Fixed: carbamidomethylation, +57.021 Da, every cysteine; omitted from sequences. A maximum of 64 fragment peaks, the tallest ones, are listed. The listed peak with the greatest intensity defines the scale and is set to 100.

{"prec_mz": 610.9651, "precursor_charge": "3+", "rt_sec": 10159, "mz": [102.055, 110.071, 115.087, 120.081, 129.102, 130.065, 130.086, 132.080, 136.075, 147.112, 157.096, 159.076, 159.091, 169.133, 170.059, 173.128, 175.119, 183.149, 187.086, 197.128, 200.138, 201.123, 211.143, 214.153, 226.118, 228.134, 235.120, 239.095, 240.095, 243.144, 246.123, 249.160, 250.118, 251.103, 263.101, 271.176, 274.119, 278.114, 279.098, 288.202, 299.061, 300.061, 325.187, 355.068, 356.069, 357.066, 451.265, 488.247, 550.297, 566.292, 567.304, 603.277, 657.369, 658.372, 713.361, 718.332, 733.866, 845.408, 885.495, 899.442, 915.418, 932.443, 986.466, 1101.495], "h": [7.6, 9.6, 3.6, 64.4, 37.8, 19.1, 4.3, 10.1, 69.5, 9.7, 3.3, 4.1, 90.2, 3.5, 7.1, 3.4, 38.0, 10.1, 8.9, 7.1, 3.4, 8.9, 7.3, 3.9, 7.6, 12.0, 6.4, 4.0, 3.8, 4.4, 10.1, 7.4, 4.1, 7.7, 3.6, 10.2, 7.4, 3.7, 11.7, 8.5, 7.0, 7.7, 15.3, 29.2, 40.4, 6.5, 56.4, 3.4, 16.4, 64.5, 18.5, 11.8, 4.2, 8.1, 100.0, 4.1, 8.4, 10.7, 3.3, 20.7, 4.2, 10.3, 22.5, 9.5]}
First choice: KNPLNYDSWFDYIR (confident, 99%)
Modified residues: none
Formula: C86H119N21O24
Matched intensity: 70%
Backbone bonds with an ion: 9 of 13
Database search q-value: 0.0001
Residues the ladder does not order: K1-N2, P3-Y6
Marked peaks: 175.119 [y1] | 288.202 [y2] | 451.265 [y3] | 566.292 [y4] | 713.361 [y5] | 899.442 [y6] | 986.466 [y7] | 1101.495 [y8] | 243.144 [b2] | 845.408 [b7] | 932.443 [b8] | 271.176 [y2-NH3] | 226.118 [b2-NH3] | 550.297 [b5-NH3] | 915.418 [b8-NH3] | 183.149 [internal PL-CO] | 200.138 [internal LN-CO] | 211.143 [internal PL] | 228.134 [internal LN] | 246.123 [internal SW-CO] | 250.118 [internal NY-CO] | 251.103 [internal YD-CO] | 263.101 [internal FD] | 274.119 [internal SW] | 278.114 [internal NY] | 279.098 [internal YD] | 325.187 [internal NPL] | 488.247 [internal PLNY] | 603.277 [internal PLNYD] | 120.081 [imm F] | 136.075 [imm Y] | 159.091 [imm W]

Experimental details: Proteins were digested with trypsin. Acquisition was done on Q Exactive.